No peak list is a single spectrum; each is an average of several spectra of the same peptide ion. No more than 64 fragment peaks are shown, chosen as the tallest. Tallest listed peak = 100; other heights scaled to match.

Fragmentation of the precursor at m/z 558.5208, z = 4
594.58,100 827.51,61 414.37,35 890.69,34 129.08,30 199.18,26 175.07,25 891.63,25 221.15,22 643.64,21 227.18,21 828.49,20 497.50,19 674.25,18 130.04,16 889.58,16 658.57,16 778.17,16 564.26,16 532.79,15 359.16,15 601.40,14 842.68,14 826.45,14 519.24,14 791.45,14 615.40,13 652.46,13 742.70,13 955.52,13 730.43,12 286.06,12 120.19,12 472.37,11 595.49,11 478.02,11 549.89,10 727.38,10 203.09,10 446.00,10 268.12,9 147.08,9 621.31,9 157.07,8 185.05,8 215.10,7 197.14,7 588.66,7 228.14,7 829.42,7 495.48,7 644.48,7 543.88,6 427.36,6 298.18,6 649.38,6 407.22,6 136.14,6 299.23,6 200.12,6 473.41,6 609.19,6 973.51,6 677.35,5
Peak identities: immonium F (120.19), immonium Y (136.14), y1-H2O (157.07), y1 or a2 (175.07), b2-H2O (185.05), b2 (203.09), b3-H2O (286.06), y3 (359.16), y7++ (414.37), y4 (472.37), y15+++ (594.58), y5 (601.40), y16+++ (643.64), a6 (649.38), y11++ (674.25), b6 (677.35), y6 (730.43), y12++ or b13-H2O++ (742.70), y13++ (778.17), y7 (827.51), y7 iso1 (828.49), y14++ (842.68), y15++ (890.69), y8 (955.52)
Peptide: DSTFPEAHEYVKPEEIPSR - very high
Mods: none | Formula: C99H147N25O34 | Monoisotopic mass: 2230.0542 Da | Bonds covered: 12 of 18

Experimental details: Organism: Zea mays. Precursors were fragmented using HCD. The fragment scans are low resolution (about ±0.5 m/z).